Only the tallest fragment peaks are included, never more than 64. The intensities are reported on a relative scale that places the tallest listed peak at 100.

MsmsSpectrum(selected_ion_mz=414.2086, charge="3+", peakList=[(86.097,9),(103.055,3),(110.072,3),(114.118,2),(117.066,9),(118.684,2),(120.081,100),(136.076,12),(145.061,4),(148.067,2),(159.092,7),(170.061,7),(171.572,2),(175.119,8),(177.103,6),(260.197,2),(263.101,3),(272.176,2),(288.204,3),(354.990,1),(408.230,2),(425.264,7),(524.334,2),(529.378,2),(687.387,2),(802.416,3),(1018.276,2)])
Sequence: SGFFDYVHLR
Posterior probability: 0.99
Modified residues: none | Formula: C59H81N15O15 | Calculated monoisotopic mass: 1239.6037 Da | Bonds covered: 7 of 9 | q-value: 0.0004 | Taxon: Sordaria macrospora | Neutral mass: 1239.604 Da | Order not shown by the fragments: S1-G2
Fragment ions: 120.081 [immonium F], 136.076 [immonium Y], 117.066 [a2], 86.097 [immonium L/I], 175.119 [y1], 425.264 [y3], 145.061 [b2], 110.072 [immonium H], 802.416 [y6], 263.101 [FD internal], 288.204 [y2], 524.334 [y4], 687.387 [y5]

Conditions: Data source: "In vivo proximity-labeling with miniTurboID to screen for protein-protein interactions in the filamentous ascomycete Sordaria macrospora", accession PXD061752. Organism of origin: Sordaria macrospora. Sample details: material: mycelium, biotin affinity-enriched proteins; medium: Biomalt maize medium. Digestion: trypsin. Spectra from Q Exactive HF. Where isotope peaks gave a fragment's charge, it was converted to its singly charged m/z.